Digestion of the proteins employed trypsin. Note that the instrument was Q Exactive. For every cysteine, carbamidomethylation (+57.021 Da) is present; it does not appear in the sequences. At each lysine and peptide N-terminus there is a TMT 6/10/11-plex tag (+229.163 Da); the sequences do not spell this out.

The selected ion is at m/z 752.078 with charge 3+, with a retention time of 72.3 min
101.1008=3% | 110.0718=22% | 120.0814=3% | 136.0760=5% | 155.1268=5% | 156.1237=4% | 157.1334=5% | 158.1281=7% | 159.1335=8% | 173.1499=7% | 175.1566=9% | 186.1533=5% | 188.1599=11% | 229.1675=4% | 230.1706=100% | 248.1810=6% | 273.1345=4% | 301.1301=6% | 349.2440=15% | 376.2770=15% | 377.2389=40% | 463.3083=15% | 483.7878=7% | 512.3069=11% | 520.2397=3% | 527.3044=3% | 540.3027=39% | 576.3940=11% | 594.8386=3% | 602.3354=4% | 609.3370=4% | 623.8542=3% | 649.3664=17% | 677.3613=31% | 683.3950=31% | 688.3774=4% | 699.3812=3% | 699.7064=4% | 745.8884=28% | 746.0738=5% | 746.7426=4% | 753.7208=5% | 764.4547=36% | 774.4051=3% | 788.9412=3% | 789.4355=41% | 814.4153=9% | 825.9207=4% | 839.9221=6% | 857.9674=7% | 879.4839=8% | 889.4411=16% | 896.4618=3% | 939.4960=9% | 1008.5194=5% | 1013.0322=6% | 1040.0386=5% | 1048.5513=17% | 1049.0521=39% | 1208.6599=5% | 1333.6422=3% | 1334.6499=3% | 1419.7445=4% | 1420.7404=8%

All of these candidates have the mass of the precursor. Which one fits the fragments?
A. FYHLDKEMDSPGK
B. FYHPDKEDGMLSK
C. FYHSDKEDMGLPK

FYHPDKEDGMLSK, listed as B.

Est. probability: 99%
Peak labels: imm. H 110.0718, imm. F 120.0814, imm. Y 136.0760, cleaved tag 230.1706, int(YH-CO) 273.1345, int(YH) 301.1301, a1 349.2440, y1 376.2770, b1 377.2389, y2 463.3083, a2 512.3069, b2 540.3027, y3 576.3940, int(DKE) 602.3354, b6^2 623.8542, a3 649.3664, b3 677.3613, y8^2 683.3950, b7^2 688.3774, b8^2 745.8884, prec-H2O^3 746.0738, y5 764.4547, y10^2 789.4355, int(PDKED) 814.4153, b10^2 839.9221, y11^2 857.9674, y6 879.4839, b5 889.4411, b11^2 896.4618, y12^2 939.4960, y7 1008.5194